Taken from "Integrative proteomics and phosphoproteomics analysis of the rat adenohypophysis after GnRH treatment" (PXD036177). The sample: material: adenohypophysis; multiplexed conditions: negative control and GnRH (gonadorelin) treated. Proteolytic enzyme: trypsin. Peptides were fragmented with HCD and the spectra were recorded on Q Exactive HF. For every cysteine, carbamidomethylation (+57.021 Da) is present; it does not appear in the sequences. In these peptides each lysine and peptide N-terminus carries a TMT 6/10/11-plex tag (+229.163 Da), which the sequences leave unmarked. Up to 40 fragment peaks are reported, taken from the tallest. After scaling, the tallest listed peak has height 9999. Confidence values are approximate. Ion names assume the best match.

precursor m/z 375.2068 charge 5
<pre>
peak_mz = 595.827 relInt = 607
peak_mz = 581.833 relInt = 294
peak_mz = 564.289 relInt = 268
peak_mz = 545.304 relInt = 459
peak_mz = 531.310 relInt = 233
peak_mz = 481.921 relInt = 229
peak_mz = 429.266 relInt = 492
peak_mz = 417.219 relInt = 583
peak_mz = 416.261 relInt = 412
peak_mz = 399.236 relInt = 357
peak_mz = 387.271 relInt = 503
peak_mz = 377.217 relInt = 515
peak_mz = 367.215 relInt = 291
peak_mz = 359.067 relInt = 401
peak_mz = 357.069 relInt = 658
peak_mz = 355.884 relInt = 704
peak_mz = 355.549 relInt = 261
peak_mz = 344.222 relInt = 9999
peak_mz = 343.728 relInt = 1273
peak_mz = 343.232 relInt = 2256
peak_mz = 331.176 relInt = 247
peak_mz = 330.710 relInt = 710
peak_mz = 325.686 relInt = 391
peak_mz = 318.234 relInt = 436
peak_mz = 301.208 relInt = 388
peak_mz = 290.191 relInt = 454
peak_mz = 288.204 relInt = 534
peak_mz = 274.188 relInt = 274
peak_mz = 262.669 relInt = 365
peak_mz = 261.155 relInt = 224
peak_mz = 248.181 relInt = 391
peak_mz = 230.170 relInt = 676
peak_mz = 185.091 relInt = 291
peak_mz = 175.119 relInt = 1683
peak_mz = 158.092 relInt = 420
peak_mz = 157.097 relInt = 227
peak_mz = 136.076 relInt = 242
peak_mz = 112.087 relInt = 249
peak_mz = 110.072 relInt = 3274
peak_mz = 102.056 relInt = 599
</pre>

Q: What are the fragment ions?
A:
110.07  imm H
175.12  y1
230.17  cleaved tag
595.83  b8++
102.06  imm E
288.20  y2
429.27  b2
545.30  y4
158.09  y1-NH3
416.26  y3
301.21  b1
399.24  y3-NH3
112.09  imm R-NH3
531.31  b7++
481.92  y11+++

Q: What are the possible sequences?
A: AQHIRPEEHEQLR
Match confidence: 99%

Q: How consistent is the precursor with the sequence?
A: The calculated m/z is 375.2066, so the error is +0.6 ppm.

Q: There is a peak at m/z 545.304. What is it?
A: m/z 545.304 is due to y4, that is, the last 4 residues (EQLR), charge 1+.